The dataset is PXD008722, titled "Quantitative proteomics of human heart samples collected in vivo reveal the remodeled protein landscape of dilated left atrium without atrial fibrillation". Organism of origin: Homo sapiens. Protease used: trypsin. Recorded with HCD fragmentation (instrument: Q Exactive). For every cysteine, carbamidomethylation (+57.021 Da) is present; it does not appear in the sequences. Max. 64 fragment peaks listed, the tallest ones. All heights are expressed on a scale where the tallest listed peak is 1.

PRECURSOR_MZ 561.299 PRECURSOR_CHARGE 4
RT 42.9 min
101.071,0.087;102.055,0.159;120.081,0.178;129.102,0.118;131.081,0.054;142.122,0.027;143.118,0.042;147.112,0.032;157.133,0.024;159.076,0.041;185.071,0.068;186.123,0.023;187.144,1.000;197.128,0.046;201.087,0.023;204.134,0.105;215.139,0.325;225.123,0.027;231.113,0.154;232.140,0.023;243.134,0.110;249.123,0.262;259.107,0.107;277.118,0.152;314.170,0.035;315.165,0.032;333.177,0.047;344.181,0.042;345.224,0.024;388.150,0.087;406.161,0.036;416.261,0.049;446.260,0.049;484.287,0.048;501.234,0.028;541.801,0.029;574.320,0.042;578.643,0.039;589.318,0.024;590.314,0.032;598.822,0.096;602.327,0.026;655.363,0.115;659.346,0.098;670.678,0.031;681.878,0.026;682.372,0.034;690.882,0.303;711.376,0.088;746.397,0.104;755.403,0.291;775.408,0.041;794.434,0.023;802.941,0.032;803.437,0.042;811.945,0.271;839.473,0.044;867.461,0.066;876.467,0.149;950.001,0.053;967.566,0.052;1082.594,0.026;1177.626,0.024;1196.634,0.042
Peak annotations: 147.112 = y1 +K, 204.134 = y2 +G, 333.177 = y3 +E, 446.260 = y4 +L, 574.320 = y5 +Q, 711.376 = y6 +H, 839.473 = y7 +K, 967.566 = y8 +K, 484.287 = y8²⁺, 1082.594 = y9 +D, 541.801 = y9²⁺, 1196.634 = y10 +N, 598.822 = y10²⁺, 655.363 = y11²⁺ +L, 690.882 = y12²⁺ +A, 755.403 = y13²⁺ +E, 811.945 = y14²⁺ +L, 876.467 = y15²⁺ +E, 950.001 = y16²⁺ +F, 215.139 = b2 +TL, 344.181 = b3 +E, 129.102 = y1-H2O, 186.123 = y2-H2O, 315.165 = y3-H2O, 590.314 = y10-NH3²⁺, 681.878 = y12-H2O²⁺, 682.372 = y12-NH3²⁺, 746.397 = y13-H2O²⁺, 802.941 = y14-H2O²⁺, 803.437 = y14-NH3²⁺, 867.461 = y15-H2O²⁺, 197.128 = b2-H2O, 187.144 = a2, 201.087 = int(EA), 225.123 = int(LE-H2O), 243.134 = int(LE), 249.123 = int(EF-CO), 259.107 = int(EF-H2O), 277.118 = int(EF), 314.170 = int(LEA), 388.150 = int(EFE-H2O), 406.161 = int(EFE), 101.071 = Q immonium, 102.055 = E immonium, 120.081 = F immonium
Top hit: TLEFELEALNDKKHQLEGK (confident)
Modifications: none
Matched intensity: 86%
Cleavages seen: 17 of 18
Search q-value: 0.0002
Protein: Intersectin-1 (ITSN1, Q15811)
Organism: Homo sapiens
Precursor neutral mass: 2241.167 Da